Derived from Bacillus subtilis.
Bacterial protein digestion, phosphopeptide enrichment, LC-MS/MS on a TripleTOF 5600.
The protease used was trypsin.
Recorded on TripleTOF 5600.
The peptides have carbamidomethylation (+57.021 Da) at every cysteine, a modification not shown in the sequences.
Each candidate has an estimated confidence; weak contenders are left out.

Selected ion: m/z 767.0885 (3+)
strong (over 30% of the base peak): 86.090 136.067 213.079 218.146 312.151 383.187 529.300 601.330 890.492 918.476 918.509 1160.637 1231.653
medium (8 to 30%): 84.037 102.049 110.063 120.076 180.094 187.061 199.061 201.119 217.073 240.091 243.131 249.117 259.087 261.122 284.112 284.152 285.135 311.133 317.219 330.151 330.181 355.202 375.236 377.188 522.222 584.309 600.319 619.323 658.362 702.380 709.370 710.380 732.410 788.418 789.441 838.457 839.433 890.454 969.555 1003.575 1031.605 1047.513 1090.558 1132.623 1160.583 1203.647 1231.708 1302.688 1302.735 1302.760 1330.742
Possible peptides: {"GYRIELGEIEAVIQQAPDVAK": "99%"}
Chemical formula: C102H167N27O33
Theoretical neutral mass: 2298.2220 Da
Cleavages seen: 11 of 20
From protein: Surfactin synthase subunit 1 (srfAA, P27206)
Organism: Bacillus subtilis
Order not shown by the fragments: G1-R3, I4-E5, I9-E10, I13-A16, P17-D18, A20-K21
Fragment ions: b3-H2O++ 180.09 | y2+ 218.15 | y3+ 317.22 | b3+ 377.19 | y5+ 529.30 | b5+ 619.32 | y7-H2O+ 710.38 | b6+ 732.41 | b7+ 789.44 | y8-H2O+ 838.46 | y8-NH3+ 839.43 | b8+ 918.48 | y9+ 969.56 | b10+ 1160.58 | a11+ 1203.65 | b11+ 1231.65